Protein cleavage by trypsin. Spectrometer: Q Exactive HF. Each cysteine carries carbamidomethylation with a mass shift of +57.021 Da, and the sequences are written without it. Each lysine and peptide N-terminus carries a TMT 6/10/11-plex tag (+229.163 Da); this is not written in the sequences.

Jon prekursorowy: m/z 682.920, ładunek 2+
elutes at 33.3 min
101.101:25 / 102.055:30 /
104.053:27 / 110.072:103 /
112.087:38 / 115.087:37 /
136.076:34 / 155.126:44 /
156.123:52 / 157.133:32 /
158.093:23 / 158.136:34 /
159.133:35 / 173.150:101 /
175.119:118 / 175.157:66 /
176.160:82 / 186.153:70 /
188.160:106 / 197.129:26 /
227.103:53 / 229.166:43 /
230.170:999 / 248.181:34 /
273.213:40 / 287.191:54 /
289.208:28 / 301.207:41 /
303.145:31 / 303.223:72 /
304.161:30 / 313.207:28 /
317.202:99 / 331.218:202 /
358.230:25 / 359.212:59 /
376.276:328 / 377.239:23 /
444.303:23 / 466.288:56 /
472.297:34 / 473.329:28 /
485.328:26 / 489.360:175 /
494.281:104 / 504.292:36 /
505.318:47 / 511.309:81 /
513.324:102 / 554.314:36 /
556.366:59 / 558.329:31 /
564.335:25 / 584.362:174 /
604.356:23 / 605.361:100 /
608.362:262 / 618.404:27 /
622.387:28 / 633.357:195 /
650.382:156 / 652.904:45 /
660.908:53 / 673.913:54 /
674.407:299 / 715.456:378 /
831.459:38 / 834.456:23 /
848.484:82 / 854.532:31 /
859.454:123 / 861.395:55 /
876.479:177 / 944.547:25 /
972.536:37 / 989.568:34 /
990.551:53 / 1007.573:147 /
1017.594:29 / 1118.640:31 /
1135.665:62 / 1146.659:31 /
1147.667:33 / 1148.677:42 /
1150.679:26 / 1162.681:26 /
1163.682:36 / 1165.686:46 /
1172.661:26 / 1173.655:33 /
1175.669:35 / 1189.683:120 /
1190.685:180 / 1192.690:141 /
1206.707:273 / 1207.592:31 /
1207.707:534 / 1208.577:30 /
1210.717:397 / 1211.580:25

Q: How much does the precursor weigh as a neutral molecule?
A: 1363.825 Da, obtained as 2 × (m/z − 1.00728).

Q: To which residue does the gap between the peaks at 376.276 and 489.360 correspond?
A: The match is leucine or isoleucine (L/I): gap 113.084, residue mass 113.084.

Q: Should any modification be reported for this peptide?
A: No.

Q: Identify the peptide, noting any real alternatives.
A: TYRPEIK
Probability: 99%

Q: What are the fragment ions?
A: {"376.276": "y1", "489.360": "y2", "618.404": "y3", "715.456": "y4", "358.230": "y4++", "331.218": "b1", "494.281": "b2", "650.382": "b3", "876.479": "b5", "989.568": "b6", "854.532": "y5-NH3", "1017.594": "y6-NH3", "633.357": "b3-NH3", "859.454": "b5-NH3", "972.536": "b6-NH3", "303.223": "a1", "466.288": "a2", "622.387": "a3", "848.484": "a5", "673.913": "p-H2O++", "674.407": "p-NH3++", "102.055": "imm. E", "112.087": "imm. R-NH3", "136.076": "imm. Y", "230.170": "tag ion"}

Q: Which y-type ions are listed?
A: y1, y2, y3 and y4.

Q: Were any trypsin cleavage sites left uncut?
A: The peptide contains none.

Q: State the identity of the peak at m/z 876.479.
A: The annotation at m/z 876.479 is b5, which stands for the first 5 residues (TYRPE), charge 1+.

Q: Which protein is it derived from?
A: Laminin subunit alpha-2 (Lama2, Q60675), residues 2153 to 2159.